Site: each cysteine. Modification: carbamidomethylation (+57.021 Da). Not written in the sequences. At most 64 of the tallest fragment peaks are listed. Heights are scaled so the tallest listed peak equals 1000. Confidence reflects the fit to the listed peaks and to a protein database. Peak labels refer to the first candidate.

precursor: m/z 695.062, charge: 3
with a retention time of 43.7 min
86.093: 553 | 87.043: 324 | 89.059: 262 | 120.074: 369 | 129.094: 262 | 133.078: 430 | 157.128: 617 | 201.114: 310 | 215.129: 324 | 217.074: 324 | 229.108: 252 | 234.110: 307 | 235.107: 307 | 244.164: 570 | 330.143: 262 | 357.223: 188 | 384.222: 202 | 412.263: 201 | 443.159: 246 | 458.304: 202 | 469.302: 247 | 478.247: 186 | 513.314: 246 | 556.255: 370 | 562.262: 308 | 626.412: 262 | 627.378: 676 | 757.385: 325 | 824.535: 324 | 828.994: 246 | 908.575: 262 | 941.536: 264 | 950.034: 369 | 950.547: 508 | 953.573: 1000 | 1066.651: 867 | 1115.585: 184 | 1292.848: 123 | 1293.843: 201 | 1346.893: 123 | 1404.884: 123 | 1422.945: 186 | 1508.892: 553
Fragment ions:
412.263: y3 +HKK
513.314: y4 +T
824.535: y7 +VVL
953.573: y8 +E
1066.651: y9 +I
1292.848: y11 +LL
1508.892: y13 +SE
950.034: y16(2+) +ENF
941.536: y16-NH3(2+)
469.302: int. ELLI
Call: ALENFSELLIEVVLTHKK (fairly confident, 90%)
Molecular formula: C96H159N23O28; Calculated mass: 2082.1725 Da; Matched intensity: 29%; Source protein: Formyltetrahydrofolate deformylase (purU, A0AB36S1E5); Protein positions: 77-94; Precursor neutral mass: 2082.164 Da; Residues whose order the peaks leave open: A1-L2, E3-F5, S6-E7, V12-L14, H16-K18

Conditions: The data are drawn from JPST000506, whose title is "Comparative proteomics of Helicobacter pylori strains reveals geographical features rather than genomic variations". Experimental condition: organism: Helicobacter pylori. Enzyme used for proteolysis: trypsin.